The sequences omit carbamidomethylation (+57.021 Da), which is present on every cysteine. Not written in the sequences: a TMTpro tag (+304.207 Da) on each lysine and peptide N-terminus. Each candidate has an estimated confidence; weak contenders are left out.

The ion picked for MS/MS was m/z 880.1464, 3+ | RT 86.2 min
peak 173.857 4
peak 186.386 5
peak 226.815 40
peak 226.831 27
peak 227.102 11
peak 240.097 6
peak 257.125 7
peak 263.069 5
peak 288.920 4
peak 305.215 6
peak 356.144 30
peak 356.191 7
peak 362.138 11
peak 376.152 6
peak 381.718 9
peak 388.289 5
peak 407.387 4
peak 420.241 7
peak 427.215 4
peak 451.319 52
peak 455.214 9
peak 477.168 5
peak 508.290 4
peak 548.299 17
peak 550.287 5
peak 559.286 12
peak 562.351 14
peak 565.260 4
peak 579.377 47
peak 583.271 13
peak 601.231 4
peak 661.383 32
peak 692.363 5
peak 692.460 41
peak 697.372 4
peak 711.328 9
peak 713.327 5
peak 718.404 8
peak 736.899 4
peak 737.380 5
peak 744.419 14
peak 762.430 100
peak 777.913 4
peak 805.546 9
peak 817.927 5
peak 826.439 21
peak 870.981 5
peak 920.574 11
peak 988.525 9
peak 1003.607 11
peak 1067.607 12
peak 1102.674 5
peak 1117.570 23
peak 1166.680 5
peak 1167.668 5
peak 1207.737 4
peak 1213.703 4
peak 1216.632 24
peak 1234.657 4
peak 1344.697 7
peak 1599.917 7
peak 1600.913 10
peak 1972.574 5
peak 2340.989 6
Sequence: DGALTPEEVQQVM(+15.99)DLLQK [0.99]
Mods: oxidation on M13
Theoretical neutral mass: 2637.4181 Da
Error: -0.3 ppm
Share of listed intensity explained: 69%
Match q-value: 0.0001
Observed mass: 2637.417 Da
Order not fixed by the main ion series: G2-A3, P6-E7
Ion assignments: 762.430 = b(5); 451.319 = y(1); 579.377 = y(2); 692.460 = y(3); 661.383 = b(4); 356.144 = int(PEE); 1216.632 = b(9); 1117.570 = b(8); 548.299 = b(3); 562.351 = y(2)-NH3; 744.419 = b(5)-H2O; 583.271 = int(PEEVQ); 1067.607 = y(6); 920.574 = y(5); 1003.607 = y(6)-CH4SO; 362.138 = int(VM(+15.99)D); 227.102 = int(PE); 805.546 = y(4); 455.214 = int(PEEV); 988.525 = b(7); 711.328 = int(PEEVQQ); 420.241 = b(1); 1344.697 = b(10); 257.125 = int(QQ); 356.191 = int(VQQ); 305.215 = whole tag; 376.152 = int(M(+15.99)DL); 1102.674 = y(7)-CH4SO; 263.069 = int(M(+15.99)D); 1166.680 = y(7)

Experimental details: Peptides were generated by digestion with trypsin. The experiment used Orbitrap Fusion Lumos as its mass spectrometer.